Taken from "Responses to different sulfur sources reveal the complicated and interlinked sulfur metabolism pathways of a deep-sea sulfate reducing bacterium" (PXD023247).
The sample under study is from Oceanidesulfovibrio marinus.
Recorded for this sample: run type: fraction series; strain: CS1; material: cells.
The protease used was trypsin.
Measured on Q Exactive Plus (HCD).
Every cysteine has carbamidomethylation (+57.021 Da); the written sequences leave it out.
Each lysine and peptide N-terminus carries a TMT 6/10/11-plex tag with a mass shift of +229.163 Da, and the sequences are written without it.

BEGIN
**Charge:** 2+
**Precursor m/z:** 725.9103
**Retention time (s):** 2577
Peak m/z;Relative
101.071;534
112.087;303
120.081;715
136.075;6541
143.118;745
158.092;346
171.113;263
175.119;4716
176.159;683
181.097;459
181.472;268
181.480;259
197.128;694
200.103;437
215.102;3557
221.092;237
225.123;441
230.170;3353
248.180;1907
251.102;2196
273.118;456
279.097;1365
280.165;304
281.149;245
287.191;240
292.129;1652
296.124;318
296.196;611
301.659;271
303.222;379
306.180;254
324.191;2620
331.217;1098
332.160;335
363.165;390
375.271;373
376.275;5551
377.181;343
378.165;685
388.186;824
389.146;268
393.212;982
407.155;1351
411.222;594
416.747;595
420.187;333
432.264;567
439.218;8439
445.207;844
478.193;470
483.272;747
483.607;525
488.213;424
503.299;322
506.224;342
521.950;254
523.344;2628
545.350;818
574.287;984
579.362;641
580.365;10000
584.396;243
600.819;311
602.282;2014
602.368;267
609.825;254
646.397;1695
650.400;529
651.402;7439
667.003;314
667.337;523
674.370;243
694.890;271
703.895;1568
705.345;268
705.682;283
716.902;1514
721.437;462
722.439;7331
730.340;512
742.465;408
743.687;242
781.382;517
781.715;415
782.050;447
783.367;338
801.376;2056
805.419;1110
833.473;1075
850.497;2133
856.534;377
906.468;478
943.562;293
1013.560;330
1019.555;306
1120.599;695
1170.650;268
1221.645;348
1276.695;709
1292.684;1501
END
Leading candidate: TTLTPLSAFDR - high, 90%
Modified residues: only the fixed ones | Chemical formula: C62[13C]4H108N15[15N]O20 | Monoisotopic mass: 1449.8030 Da | Precursor error: +2.1 ppm | Intensity explained: 17% | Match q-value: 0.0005 | Protein match: Hsp20/alpha crystallin family protein (DQK91_15700, A0A6P1ZHT2) | Species: Oceanidesulfovibrio marinus
Fragment assignments: 112.087 is Imm-R-NH3, 120.081 is Imm-F, 158.092 is y1-NH3, 175.119 is y1, 230.170 is tag ion, 273.118 is y2-NH3, 303.222 is a1, 331.217 is b1, 420.187 is y3-NH3, 432.264 is b2, 545.350 is b3, 646.397 is b4, 716.902 is p-H2O++, 805.419 is y7, 856.534 is b6, 906.468 is y8, 943.562 is b7, 1019.555 is y9, 1120.599 is y10, 1276.695 is b10